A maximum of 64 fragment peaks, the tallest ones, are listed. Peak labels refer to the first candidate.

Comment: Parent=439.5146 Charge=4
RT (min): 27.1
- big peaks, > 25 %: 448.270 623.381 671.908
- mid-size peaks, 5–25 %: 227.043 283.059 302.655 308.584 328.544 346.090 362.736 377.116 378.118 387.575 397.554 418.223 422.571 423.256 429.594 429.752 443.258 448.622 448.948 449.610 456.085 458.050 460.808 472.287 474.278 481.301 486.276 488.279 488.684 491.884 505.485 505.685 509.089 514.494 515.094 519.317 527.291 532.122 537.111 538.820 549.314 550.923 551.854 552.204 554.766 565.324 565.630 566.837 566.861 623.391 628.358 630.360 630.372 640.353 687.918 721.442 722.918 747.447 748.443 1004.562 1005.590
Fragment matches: 671.908 = y11^2, 623.381 = b6, 448.270 = y11^3, 566.837 = y9^2, 721.442 = y12^2, 747.447 = y6, 1004.562 = y8, 429.752 = y7-NH3^2, 481.301 = y12^3
Assignment: (ac)-ASLVPLKEKKLMEVK, 85%
Modifications: acetylation on the N-terminus
Formula: C80H143N19O22S
Explained intensity: 29%
Backbone bonds with an ion: 5 of 14

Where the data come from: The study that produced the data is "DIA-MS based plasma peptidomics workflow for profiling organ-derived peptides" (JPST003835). The sample originates from Mus musculus. Take into account that no protease digestion was applied to these peptides. Run on timsTOF HT.